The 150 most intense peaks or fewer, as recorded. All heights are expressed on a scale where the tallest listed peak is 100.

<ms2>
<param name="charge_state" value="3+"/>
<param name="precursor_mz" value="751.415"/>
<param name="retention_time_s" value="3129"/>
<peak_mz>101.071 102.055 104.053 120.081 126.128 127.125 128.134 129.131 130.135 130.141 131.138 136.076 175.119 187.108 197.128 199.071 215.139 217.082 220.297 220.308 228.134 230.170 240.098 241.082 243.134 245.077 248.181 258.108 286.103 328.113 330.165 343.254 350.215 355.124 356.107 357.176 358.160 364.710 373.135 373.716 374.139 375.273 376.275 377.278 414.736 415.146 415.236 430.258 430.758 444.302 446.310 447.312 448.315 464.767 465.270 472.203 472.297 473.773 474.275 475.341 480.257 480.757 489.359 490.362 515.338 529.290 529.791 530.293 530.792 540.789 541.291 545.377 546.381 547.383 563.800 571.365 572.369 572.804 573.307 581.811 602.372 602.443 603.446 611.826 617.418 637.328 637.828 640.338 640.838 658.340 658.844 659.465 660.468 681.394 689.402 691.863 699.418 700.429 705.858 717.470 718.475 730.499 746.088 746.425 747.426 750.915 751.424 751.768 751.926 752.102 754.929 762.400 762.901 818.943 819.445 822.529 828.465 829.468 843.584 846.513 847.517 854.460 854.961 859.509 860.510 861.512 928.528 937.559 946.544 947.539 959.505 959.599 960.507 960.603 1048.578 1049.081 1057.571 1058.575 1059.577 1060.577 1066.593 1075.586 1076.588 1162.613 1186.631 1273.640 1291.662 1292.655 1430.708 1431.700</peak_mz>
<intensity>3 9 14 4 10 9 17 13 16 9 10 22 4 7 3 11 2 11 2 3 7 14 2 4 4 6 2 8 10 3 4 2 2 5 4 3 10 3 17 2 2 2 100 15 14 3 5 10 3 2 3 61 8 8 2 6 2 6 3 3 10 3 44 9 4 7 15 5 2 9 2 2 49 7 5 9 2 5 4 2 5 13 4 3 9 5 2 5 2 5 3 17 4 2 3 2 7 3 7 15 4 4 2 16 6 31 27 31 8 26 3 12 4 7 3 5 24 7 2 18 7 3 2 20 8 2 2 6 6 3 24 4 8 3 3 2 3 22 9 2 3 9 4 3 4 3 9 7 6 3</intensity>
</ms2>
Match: (+229.16)-ELVQEMVQEDYLVAK(+229.16) (confident)
Modifications: a TMT 6/10/11-plex tag on the N-terminus and a TMT 6/10/11-plex tag on K15; Formula: C95[13C]8H168N20[15N]2O31S; Calculated monoisotopic mass: 2251.2176 Da; Cleavages seen: 13 of 14; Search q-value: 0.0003; Protein: GDP-mannose 4,6-dehydratase (gmd, A0A6P1ZKI0); Order not fixed by the main ion series: E1-L2
Annotated peaks: 101.07 is imm Q, 102.06 is imm E, 104.05 is imm M, 126.13 is reporter ion, 127.13 is reporter ion, 128.13 is reporter ion, 129.13 is reporter ion, 130.14 is reporter ion, 130.14 is reporter ion, 131.14 is reporter ion, 136.08 is imm Y, 217.08 is ED-CO internal, 228.13 is VQ internal, 230.17 is intact tag, 240.10 is QE-H2O internal, 245.08 is ED internal, 258.11 is QE internal, 355.12 is QED-H2O internal, 357.18 is VQE internal, 373.14 is QED internal, 374.14 is QED internal isotope, 376.28 is y1, 377.28 is y1 isotope, 444.30 is a2, 447.31 is y2, 448.32 is y2 isotope, 472.20 is VQED internal, 472.30 is b2, 546.38 is y3, 547.38 is y3 isotope, 571.37 is b3, 572.37 is b3 isotope, 659.47 is y4, 660.47 is y4 isotope, 699.42 is b4, 822.53 is y5, 828.47 is b5, 829.47 is b5 isotope, 937.56 is y6, 959.51 is b6, 960.51 is b6 isotope, 1048.58 is y7-H2O, 1058.58 is b7, 1059.58 is b7 isotope, 1060.58 is b7 2nd isotope, 1066.59 is y7, 1186.63 is b8, 1430.71 is b10, 1431.70 is b10 isotope

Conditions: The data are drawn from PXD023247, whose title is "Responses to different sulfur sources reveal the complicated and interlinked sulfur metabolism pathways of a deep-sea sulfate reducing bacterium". Sample species: Oceanidesulfovibrio marinus. Sample details: run type: fraction series; strain: CS1; material: cells. The digestion used trypsin. The spectra come from Q Exactive Plus, and fragmentation was by HCD.